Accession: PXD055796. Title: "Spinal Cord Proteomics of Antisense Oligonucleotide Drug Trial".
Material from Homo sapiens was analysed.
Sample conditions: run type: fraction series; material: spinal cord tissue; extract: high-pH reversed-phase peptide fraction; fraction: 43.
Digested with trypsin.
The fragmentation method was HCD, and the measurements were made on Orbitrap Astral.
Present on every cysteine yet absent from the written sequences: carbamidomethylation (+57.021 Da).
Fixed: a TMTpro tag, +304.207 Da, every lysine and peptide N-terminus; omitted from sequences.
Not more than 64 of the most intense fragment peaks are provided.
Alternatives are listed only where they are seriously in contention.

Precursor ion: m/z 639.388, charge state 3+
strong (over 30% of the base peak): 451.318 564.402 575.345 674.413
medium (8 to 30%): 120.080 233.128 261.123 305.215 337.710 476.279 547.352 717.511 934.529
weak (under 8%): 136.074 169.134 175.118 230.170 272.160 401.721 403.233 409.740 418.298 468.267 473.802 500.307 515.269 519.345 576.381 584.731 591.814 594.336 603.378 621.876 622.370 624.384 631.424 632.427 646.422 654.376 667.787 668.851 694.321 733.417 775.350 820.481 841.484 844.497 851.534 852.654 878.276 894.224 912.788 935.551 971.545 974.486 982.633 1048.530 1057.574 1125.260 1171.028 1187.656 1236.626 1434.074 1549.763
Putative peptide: GGGVVPYLGTFLK
Estimated confidence: 99%
Runners-up: n/a
Mods: only the fixed ones | Elemental formula: C79[13C]14H148N16[15N]4O22 | Calculated mass: 1915.1428 Da | Intensity explained: 62% | Protein: Ral guanine nucleotide dissociation stimulator-like 2 (RGL2, O15211) | Protein positions: 425-437 | Observed mass: 1915.142 Da | Order not shown by the fragments: G1-G3, P6-Y7, L8-F11
Assignments:
mz,ion
451.318,y1
564.402,y2
621.876,y8²⁺
476.279,b3
575.345,b4
674.413,b5
934.529,b7
851.534,y5-H2O
547.352,a4
646.422,a5
233.128,int PY-CO
261.123,int PY
272.160,int LGT
120.080,immonium F
136.074,immonium Y
305.215,tag ion